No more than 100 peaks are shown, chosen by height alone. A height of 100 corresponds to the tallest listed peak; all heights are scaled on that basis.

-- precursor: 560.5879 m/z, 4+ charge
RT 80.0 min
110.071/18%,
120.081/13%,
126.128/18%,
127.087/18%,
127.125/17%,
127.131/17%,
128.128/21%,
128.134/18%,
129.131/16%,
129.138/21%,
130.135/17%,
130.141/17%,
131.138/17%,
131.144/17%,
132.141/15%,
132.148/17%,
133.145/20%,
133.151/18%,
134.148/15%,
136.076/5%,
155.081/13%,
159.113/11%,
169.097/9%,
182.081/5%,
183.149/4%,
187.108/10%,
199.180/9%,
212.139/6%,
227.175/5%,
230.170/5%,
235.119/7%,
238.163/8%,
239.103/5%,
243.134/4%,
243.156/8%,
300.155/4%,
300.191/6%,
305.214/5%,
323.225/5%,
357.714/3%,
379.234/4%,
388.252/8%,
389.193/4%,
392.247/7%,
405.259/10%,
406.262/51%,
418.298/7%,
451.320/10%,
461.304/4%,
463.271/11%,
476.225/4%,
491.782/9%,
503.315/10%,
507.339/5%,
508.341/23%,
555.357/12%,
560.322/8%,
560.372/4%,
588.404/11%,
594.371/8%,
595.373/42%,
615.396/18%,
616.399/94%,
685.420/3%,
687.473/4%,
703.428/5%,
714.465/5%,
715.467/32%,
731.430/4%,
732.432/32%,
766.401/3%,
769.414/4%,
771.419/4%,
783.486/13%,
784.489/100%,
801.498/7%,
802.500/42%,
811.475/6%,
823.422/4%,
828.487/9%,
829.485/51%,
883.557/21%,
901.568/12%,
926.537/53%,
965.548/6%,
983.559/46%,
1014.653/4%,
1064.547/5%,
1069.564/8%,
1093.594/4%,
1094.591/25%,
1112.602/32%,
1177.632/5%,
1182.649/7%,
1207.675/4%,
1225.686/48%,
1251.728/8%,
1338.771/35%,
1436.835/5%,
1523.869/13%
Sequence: [TMTpro]-TPLVSVLLEGPPHSGK[TMTpro], 0.99
Modifications: a TMTpro tag on the N-terminus and a TMTpro tag on K16
Chemical formula: C90[13C]14H173N21[15N]4O28
Precursor mass error: -0.4 ppm
Organism: Rattus norvegicus
Observed mass: 2238.322 Da
Assignments:
  110.071 imm. H
  126.128 reporter
  127.087 GP-CO internal
  127.125 reporter
  127.131 reporter
  128.128 reporter
  128.134 reporter
  129.131 reporter
  129.138 reporter
  130.135 reporter
  130.141 reporter
  131.138 reporter
  131.144 reporter
  132.141 reporter
  132.148 reporter
  133.145 reporter
  133.151 reporter
  134.148 reporter
  155.081 GP internal
  159.113 VS-CO internal
  169.097 VS-H2O internal
  187.108 VS internal
  199.180 LL-CO internal
  227.175 LL internal
  235.119 PH internal
  243.134 LE internal
  300.155 LEG internal
  300.191 LVS internal
  305.214 whole tag
  357.714 y4-H2O++
  389.193 GPPH internal
  406.262 b1+
  451.320 y1+
  476.225 PPHSG internal
  503.315 b2+
  508.341 y2+
  588.404 a3+
  595.373 y3+
  616.399 b3+
  687.473 a4+
  715.467 b4+
  732.432 y4+
  784.489 b5-H2O+
  802.500 b5+
  811.475 y5-H2O+
  829.485 y5+
  883.557 b6-H2O+
  901.568 b6+
  926.537 y6+
  965.548 y7-H2O+
  983.559 y7+
  1014.653 b7+
  1094.591 y8-H2O+
  1112.602 y8+
  1207.675 y9-H2O+
  1225.686 y9+
  1338.771 y10+

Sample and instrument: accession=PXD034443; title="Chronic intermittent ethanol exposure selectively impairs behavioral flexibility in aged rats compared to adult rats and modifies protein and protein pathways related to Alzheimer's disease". The specimen is from Rattus norvegicus. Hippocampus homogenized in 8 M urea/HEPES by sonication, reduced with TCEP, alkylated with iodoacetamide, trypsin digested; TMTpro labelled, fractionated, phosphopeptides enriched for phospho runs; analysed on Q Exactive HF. Conditions of this sample: material: hippocampus; time: young adult (8 weeks old at start); tmt mix: ethanol gavage and water gavage rats; fraction: 18. Digestion: trypsin. Data acquired on Q Exactive HF.